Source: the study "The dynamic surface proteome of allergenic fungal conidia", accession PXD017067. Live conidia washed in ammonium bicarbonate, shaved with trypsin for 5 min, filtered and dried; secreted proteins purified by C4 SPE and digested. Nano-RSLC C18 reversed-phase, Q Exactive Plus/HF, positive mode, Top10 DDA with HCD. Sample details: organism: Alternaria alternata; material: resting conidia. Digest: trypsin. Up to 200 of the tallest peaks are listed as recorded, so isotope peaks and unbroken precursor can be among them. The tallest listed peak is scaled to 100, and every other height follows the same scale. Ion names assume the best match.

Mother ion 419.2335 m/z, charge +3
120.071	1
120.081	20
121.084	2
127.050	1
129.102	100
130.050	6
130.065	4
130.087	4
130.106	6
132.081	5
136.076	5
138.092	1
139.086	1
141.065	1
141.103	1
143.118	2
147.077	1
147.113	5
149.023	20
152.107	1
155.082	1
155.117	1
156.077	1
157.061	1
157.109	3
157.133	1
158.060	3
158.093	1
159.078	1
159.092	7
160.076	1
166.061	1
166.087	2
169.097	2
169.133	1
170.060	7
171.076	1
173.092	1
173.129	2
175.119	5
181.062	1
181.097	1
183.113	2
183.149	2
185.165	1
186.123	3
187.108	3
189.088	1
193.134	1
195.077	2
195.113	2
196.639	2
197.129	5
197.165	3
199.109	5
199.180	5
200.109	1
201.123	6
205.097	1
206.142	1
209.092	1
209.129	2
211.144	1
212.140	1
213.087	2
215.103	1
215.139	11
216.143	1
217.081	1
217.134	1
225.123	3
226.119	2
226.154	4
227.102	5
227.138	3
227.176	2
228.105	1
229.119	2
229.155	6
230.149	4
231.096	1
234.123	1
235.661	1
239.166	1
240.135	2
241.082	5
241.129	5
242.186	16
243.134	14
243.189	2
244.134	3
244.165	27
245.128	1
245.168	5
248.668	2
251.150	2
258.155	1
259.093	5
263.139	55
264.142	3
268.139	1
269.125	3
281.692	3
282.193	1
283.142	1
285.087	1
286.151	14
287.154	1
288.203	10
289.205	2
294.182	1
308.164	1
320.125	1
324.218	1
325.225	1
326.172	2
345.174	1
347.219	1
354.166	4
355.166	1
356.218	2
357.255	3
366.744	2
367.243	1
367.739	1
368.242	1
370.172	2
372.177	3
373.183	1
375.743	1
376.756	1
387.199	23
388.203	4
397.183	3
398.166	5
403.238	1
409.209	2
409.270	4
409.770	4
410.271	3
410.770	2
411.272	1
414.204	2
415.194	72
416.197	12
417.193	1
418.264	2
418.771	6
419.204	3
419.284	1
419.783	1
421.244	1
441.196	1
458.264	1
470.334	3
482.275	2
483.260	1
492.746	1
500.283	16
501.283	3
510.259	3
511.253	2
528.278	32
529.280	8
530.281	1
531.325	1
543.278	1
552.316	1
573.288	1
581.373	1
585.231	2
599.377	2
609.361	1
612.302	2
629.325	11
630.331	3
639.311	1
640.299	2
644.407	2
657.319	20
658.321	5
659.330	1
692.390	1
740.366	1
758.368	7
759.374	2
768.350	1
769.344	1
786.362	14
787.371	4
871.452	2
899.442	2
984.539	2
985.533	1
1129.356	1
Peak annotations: 244.165 (y2 +KP), 470.334 (y4 +LI), 599.377 (y5 +E), 286.151 (b2 +RE), 415.194 (b3 +E), 528.278 (b4 +L), 657.319 (b5 +E), 786.362 (b6 +E), 899.442 (b7 +L), 226.154 (y2-H2O), 227.138 (y2-NH3), 268.139 (b2-H2O), 269.125 (b2-NH3), 397.183 (b3-H2O), 398.166 (b3-NH3), 511.253 (b4-NH3), 639.311 (b5-H2O), 640.299 (b5-NH3), 768.350 (b6-H2O), 258.155 (a2), 387.199 (a3), 500.283 (a4), 629.325 (a5), 758.368 (a6), 871.452 (a7), 354.166 (EEL-H2O internal), 356.218 (ELI internal), 372.177 (EEL internal), 245.168 (y2 13C), 287.154 (b2 13C), 355.166 (EEL-H2O internal 13C), 373.183 (EEL internal 13C), 388.203 (a3 13C), 416.197 (b3 13C), 501.283 (a4 13C), 529.280 (b4 13C), 530.281 (b4 13C2), 630.331 (a5 13C), 658.321 (b5 13C), 659.330 (b5 13C2), 759.374 (a6 13C), 787.371 (b6 13C)
Rank 1: REELEELIKP
Probability: 99%
Alternatives: -
Error: -2.6 ppm; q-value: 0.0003; Neutral mass: 1254.679 Da; Peptide ends: one end was not made by the enzyme